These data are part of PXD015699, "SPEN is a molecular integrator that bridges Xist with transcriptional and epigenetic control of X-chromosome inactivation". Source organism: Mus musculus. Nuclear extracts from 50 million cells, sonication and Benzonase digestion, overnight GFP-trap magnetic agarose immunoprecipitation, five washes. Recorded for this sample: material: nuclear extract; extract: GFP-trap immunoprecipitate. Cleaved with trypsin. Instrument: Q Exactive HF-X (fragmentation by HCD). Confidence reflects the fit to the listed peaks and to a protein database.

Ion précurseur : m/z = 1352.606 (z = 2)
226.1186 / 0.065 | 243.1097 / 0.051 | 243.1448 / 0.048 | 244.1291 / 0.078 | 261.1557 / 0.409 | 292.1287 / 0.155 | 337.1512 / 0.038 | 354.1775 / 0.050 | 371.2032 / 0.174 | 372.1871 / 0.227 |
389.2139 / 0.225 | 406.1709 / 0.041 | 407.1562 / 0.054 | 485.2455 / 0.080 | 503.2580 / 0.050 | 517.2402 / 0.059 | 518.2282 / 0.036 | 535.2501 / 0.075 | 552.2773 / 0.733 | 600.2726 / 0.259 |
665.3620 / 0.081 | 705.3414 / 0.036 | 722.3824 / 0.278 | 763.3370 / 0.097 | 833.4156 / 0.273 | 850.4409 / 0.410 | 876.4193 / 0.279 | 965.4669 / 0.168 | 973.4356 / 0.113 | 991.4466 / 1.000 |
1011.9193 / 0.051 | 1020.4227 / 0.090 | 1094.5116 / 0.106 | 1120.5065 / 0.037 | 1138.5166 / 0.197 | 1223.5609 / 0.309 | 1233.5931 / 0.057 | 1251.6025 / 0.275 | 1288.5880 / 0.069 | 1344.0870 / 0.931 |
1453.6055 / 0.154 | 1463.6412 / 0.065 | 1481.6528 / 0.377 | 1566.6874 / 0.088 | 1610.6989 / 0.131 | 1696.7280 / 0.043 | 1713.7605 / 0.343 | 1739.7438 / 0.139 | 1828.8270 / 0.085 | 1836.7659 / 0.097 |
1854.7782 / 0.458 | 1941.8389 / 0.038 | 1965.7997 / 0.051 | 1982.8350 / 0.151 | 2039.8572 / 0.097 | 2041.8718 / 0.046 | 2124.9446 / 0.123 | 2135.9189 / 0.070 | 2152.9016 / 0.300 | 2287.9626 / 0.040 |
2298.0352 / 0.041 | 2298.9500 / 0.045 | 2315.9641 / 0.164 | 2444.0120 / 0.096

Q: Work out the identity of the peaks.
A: 243.1097: internal QN, 243.1448: y2-H2O, 244.1291: y2-NH3, 261.1557: y2, 292.1287: internal YQ, 371.2032: y3-H2O, 372.1871: y3-NH3, 389.2139: y3, 406.1709: internal YQN, 485.2455: b4, 535.2501: y4-NH3, 552.2773: y4, 600.2726: b5, 665.3620: y5, 722.3824: y6, 763.3370: b6, 833.4156: y7-NH3, 850.4409: y7, 876.4193: b7, 965.4669: y8, 973.4356: b8-H2O, 991.4466: b8, 1011.9193: b17-NH3(2+), 1020.4227: b17(2+), 1094.5116: y9, 1120.5065: b9-H2O, 1138.5166: b9, 1223.5609: y10, 1233.5931: b10-H2O, 1251.6025: b10, 1344.0870: parent-NH3(2+), 1453.6055: y12, 1463.6412: b12-H2O, 1481.6528: b12, 1566.6874: y13, 1610.6989: b13, 1696.7280: y14-NH3, 1713.7605: y14, 1739.7438: b14, 1836.7659: b15-H2O, 1854.7782: b15, 1965.7997: b16-NH3, 1982.8350: b16, 2039.8572: b17, 2135.9189: b18-NH3, 2298.9500: b19-NH3

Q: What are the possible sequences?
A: EAQRDYLDFLDDEEDQGIYQNK
Confidence: near certain

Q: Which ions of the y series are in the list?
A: y2, y3, y4, y5, y6, y7, y8, y9, y10, y12, y13 and y14.

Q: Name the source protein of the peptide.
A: DNA replication licensing factor MCM3 (Mcm3, P25206), residues 14 to 35.

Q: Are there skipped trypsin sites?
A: No cut occurred after R4, so the count is 1.